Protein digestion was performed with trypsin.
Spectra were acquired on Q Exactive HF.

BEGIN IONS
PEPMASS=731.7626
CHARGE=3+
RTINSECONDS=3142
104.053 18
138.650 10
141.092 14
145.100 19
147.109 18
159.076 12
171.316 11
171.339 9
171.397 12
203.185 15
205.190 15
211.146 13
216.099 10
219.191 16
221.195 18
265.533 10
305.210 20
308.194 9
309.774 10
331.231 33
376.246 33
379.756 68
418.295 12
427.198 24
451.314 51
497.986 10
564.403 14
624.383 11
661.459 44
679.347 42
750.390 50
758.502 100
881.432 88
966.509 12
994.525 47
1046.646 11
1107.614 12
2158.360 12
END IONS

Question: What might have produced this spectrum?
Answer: (itraq8)-ASTN(deam)AMLISAGLPPLK(itraq8)
Confidence: highly likely, 95%

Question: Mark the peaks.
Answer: y4 758.50; b6 881.43; y4(2+) 379.76; y1 451.31; b5 750.39; b7 994.53; y3 661.46; b4 679.35; b1 376.25; y3(2+) 331.23; tag ion 305.21; immonium M 104.05; y2 564.40; b8 1107.61; int(SA) 159.08; int(SAG) 216.10; int(LPP) 308.19

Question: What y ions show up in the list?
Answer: y1, y2, y3 and y4.

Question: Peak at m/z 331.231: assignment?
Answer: The ion y3(2+) gives the peak at m/z 331.231; it corresponds to the last 3 residues (PLK), charge 2+.